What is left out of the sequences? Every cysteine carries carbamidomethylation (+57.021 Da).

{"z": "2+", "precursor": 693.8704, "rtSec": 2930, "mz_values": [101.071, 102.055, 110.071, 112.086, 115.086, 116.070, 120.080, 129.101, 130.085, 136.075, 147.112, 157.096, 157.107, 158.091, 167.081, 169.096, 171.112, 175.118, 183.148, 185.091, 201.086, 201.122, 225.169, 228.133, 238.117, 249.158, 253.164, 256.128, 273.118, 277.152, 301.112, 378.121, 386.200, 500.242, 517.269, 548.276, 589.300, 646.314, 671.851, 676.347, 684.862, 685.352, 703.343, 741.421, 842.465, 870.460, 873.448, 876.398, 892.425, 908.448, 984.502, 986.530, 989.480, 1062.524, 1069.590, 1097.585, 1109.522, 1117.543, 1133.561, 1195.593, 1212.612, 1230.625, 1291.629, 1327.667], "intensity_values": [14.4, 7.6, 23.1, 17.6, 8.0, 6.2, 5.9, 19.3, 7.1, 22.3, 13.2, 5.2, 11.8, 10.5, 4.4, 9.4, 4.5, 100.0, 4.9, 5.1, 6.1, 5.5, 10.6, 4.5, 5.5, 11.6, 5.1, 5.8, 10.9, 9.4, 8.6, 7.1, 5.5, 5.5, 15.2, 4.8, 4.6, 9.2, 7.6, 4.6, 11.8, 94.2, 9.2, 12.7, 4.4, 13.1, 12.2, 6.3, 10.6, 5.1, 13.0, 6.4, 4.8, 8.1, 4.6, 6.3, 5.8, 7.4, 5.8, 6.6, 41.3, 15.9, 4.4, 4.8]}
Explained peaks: 175.12 is y1, 517.27 is y4, 646.31 is y5, 876.40 is y7, 989.48 is y8, 1117.54 is y9, 1230.63 is y10, 741.42 is b6, 870.46 is b7, 984.50 is b8, 1097.59 is b9, 1212.61 is b10, 157.11 is y1-H2O, 158.09 is y1-NH3, 273.12 is y2-NH3, 386.20 is y3-NH3, 500.24 is y4-NH3, 253.16 is b2-NH3, 1195.59 is b10-NH3, 842.47 is a7, 1069.59 is a9, 684.86 is prec-H2O^2, 685.35 is prec-NH3^2, 228.13 is internal NL, 101.07 is Imm-Q, 102.06 is Imm-E, 112.09 is Imm-R-NH3
Peptide call: RLQLTEENLDR [very high]
PTMs: none
Elemental formula: C57H99N19O21
Theoretical neutral mass: 1385.7263 Da
Backbone bonds with an ion: 9 of 10
Protein's organism: Sparus aurata
Order not shown by the fragments: T5-E6

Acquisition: Source species: Sparus aurata. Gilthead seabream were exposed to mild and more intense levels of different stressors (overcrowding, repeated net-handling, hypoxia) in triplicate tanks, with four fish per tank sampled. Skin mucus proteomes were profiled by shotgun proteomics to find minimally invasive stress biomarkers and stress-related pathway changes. Conditions of this sample: material: skin mucus; treatment: repeated net-handling. Proteins were cut into peptides with trypsin. The instrument used was Q Exactive.